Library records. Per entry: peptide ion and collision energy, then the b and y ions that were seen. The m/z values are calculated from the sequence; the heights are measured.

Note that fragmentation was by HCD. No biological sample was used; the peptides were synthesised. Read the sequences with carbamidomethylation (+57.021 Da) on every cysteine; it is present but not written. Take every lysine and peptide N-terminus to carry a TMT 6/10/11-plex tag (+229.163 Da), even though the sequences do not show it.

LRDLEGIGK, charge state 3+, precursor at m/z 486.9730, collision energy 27
{433.2972, 100} (y2)
{307.6948, 59} (b3++)
{428.7581, 54} (b5++)
{603.4027, 42} (y4)
{513.8109, 25} (b7++)
{457.2689, 20} (b6++)
{845.5294, 16} (y6)
{376.2757, 14} (y1)
{364.2368, 10} (b4++)
{546.3813, 9} (y3)
{273.6943, 6} (y3++)
{542.3217, 5} (b8++)
{732.4453, 5} (y5)
{913.5305, 5} (b6)
{250.1813, 3} (b2++)

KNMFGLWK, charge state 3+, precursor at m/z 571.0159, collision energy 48
{376.2757, 100} (y1)
{351.2392, 97} (b2++)
{562.3550, 70} (y2)
{518.8043, 69} (b5++)
{416.7594, 51} (b3++)
{490.2936, 35} (b4++)
{294.2177, 32} (b1++)
{732.4606, 26} (y4)
{701.4710, 24} (b2)
{587.4281, 18} (b1)
{1036.6014, 15} (b5)
{879.5290, 14} (y5)
{575.3464, 11} (b6++)
{675.4391, 9} (y3)
{832.5115, 8} (b3)
{979.5800, 6} (b4)
{1124.6124, 4} (y7)
{1149.6854, 4} (b6)
{1010.5695, 3} (y6)

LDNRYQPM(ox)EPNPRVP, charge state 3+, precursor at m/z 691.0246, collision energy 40
{458.2812, 100} (b2)
{679.3886, 96} (y6)
{468.2929, 31} (y4)
{364.7163, 26} (b4++)
{510.2772, 25} (b6++)
{116.0706, 22} (y1)
{343.2543, 18} (b1)
{802.3904, 15} (b11++)
{891.4886, 15} (b5)
{582.3358, 11} (y5)
{808.4312, 11} (y7)
{572.3242, 10} (b3)
{215.1390, 9} (y2)
{446.2479, 9} (b5++)
{696.8426, 9} (b9++)
{632.3213, 7} (b8++)
{1019.5472, 7} (b6)
{558.8036, 6} (b7++)
{807.3963, 6} (y13++)
{1052.5193, 5} (y9)
{371.2401, 3} (y3)

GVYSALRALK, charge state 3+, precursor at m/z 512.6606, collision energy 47
{376.2757, 100} (y1)
{636.3555, 94} (b4)
{386.2601, 76} (b2)
{707.3926, 68} (b5)
{560.3969, 63} (y3)
{549.3234, 58} (b3)
{287.1917, 47} (b1)
{489.3598, 42} (y2)
{488.7925, 21} (b7++)
{820.4766, 15} (b6)
{575.8609, 10} (y8++)
{494.3293, 5} (y7++)
{625.3951, 4} (y9++)
{829.5821, 4} (y5)
{987.6512, 4} (y7)
{415.2947, 3} (y5++)

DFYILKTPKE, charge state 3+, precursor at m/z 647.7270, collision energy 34
{345.1971, 100} (b1)
{602.3711, 100} (y3)
{619.8811, 50} (b6++)
{655.3289, 50} (b3)
{670.4049, 50} (b7++)
{492.2656, 33} (b2)
{530.8420, 33} (y5++)
{587.3840, 33} (y6++)
{703.4188, 33} (y4)
{768.4130, 33} (b4)
{798.9919, 33} (y9++)
{505.3183, 17} (y2)
{643.9260, 17} (y7++)

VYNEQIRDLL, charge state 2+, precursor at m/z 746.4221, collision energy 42
{329.2386, 100} (b1)
{606.3448, 52} (b3)
{735.3875, 50} (b4)
{492.3019, 42} (b2)
{863.4460, 40} (b5)
{1163.6055, 24} (y9)
{624.3327, 23} (b8++)
{516.3140, 15} (y4)
{757.4567, 14} (y6)
{566.8193, 12} (b7++)
{976.5301, 8} (b6)
{629.3981, 7} (y5)
{1000.5422, 7} (y8)
{132.1019, 5} (y1)
{886.4993, 5} (y7)
{245.1860, 4} (y2)

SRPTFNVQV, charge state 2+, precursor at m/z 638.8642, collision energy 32
{580.3247, 100} (b8++)
{466.7612, 28} (b6++)
{516.2954, 24} (b7++)
{1031.5835, 15} (b7)
{932.5151, 12} (b6)
{246.1448, 10} (y2)
{473.3033, 6} (b2)
{118.0863, 3} (y1)
{345.2133, 2} (y3)
{409.7397, 2} (b5++)
{671.4038, 2} (b4)
{818.4722, 2} (b5)
{1159.6421, 2} (b8)
{804.4250, 1} (y7)

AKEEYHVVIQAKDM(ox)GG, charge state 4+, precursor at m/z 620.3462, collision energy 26
{472.2747, 100} (b8+++)
{439.2519, 71} (b7+++)
{552.6556, 54} (b10+++)
{608.8400, 53} (b6++)
{406.2291, 46} (b6+++)
{509.9694, 40} (b9+++)
{707.9084, 35} (b8++)
{658.3741, 31} (b7++)
{823.4181, 28} (y6)
{695.4205, 25} (b12+++)
{951.4767, 23} (y7)
{576.3346, 19} (b11+++)
{764.4504, 19} (b9++)
{532.7840, 18} (y8++)
{752.3810, 18} (y5)
{1064.5608, 16} (y8)
{476.2420, 13} (y7++)
{540.3105, 13} (b5++)
{733.7629, 9} (b13+++)
{395.1231, 8} (y4)
{280.0962, 6} (y3)
{458.7788, 6} (b4++)
{582.3182, 6} (y9++)
{412.2127, 5} (y6++)
{1163.6292, 5} (y9)
{828.4797, 4} (b10++)
{631.8524, 2} (y10++)
{781.9136, 2} (y12++)
{782.7747, 2} (b14+++)

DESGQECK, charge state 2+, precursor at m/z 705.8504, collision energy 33
{345.1971, 100} (b1)
{474.2397, 78} (b2)
{536.3064, 77} (y2)
{937.4611, 67} (y6)
{376.2757, 60} (y1)
{1066.5037, 58} (y7)
{850.4290, 54} (y5)
{875.3944, 52} (b6)
{746.3518, 44} (b5)
{665.3490, 39} (y3)
{561.2718, 31} (b3)
{618.2932, 26} (b4)

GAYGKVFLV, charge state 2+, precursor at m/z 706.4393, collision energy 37
{591.3578, 100} (b7++)
{517.8236, 55} (b6++)
{647.8998, 53} (b8++)
{468.2894, 35} (b5++)
{358.2288, 19} (b2)
{521.2921, 14} (b3)
{891.5865, 12} (y6)
{287.1917, 11} (b1)
{1054.6498, 9} (y7)
{231.1703, 6} (y2)
{578.3136, 6} (b4)
{834.5651, 4} (y5)
{1125.6869, 4} (y8)
{935.5715, 3} (b5)

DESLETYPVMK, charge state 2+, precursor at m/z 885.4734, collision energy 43
{345.1971, 100} (b1)
{561.2718, 99} (b3)
{703.4374, 99} (y4)
{803.3984, 97} (b5)
{376.2757, 85} (y1)
{507.3162, 79} (y2)
{474.2397, 76} (b2)
{674.3558, 59} (b4)
{904.4461, 51} (b6)
{1067.5094, 16} (b7)
{866.5007, 13} (y5)
{606.3846, 10} (y3)
{967.5484, 6} (y6)
{1096.5909, 5} (y7)
{1263.6306, 3} (b9)
{1164.5623, 2} (b8)
{1209.6750, 1} (y8)